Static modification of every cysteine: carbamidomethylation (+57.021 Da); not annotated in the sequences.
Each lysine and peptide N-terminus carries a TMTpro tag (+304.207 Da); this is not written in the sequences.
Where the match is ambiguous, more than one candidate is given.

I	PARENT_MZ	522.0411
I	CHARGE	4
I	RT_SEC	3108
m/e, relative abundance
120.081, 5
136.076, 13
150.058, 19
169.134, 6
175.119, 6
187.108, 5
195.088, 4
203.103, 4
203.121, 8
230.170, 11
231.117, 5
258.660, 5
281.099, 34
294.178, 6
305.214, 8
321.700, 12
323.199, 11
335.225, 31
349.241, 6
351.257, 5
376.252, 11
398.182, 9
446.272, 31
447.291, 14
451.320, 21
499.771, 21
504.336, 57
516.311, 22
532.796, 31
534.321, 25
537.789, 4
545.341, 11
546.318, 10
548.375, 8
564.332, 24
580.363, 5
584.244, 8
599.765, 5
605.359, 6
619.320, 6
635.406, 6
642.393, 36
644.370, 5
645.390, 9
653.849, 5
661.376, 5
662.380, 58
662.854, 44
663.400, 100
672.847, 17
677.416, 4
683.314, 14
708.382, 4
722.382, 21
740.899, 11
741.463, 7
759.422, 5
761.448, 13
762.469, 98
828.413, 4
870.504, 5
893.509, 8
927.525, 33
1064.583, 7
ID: AASAGVPYHGEVPVSLAR - very strong
Calculated mass: 2084.1339 Da
Mass error: +0.7 ppm
Intensity explained: 47%
Backbone bonds with an ion: 14 of 17
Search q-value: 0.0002
Taxon: Mus musculus
Order taken from the database: P7-Y8, S15-A17
Assigned peaks: b5 at 662.380, y12(2+) at 662.854, y6 at 642.393, y9 at 927.525, y10(2+) at 532.796, y4 at 446.272, b3 at 534.321, b3-H2O at 516.311, b12(2+) at 722.382, b11(2+) at 672.847, internal-PYHGEV at 683.314, b2 at 447.291, immonium Y at 136.076, b6 at 761.448, y6(2+) at 321.700, y5 at 545.341, y14(2+) at 740.899, b1 at 376.252, internal-PYH at 398.182, intact tag at 305.214, internal-PYHGE at 584.244, y10 at 1064.583, y7 at 741.463, y1 at 175.119, b4 at 605.359, y8 at 870.504, y12-H2O(2+) at 653.849, b5-H2O at 644.370, internal-VS at 187.108, internal-HG at 195.088

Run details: Source organism: Mus musculus. Recorded for this sample: extract: streptavidin-enriched biotinylated proteins; fraction: fraction 6. Digestion of the proteins employed trypsin. The data were collected using HCD fragmentation.